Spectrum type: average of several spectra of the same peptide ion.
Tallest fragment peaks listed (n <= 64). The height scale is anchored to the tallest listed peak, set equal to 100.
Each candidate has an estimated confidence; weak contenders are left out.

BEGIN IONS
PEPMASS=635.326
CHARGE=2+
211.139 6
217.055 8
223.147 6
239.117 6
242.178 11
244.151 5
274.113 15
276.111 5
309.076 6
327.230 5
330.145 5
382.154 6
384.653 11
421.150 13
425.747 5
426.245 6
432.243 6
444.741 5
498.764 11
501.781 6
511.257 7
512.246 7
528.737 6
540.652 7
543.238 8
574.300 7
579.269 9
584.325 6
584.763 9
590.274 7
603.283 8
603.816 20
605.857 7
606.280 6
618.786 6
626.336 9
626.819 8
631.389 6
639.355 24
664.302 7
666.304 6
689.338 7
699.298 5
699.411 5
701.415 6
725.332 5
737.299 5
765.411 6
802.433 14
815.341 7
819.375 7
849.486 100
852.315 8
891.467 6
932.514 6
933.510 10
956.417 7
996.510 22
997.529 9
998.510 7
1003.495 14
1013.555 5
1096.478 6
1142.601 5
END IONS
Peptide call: LC[+57.0215]M[+15.9949]PIVDHIR
Probability: 90%
Modifications: carbamidomethylation on C2 and oxidation on M3 | Theoretical neutral mass: 1268.6369 Da | Protein match: 15-cis-phytoene desaturase, chloroplastic/chromoplastic (PDS1, P49086) | Location: 313-322 | Order not shown by the fragments: L1-C2, P4-I5, V6-R10
Ions assigned:
m/z 274.113: b2+
m/z 421.150: b3+
m/z 498.764: y8++
m/z 626.819: p-NH3++
m/z 639.355: y5+
m/z 849.486: y7+
m/z 932.514: y8-CH4SO+
m/z 996.510: y8+
m/z 997.529: y8+ isotope

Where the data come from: This one is from Zea mays. Precursors were fragmented using CID.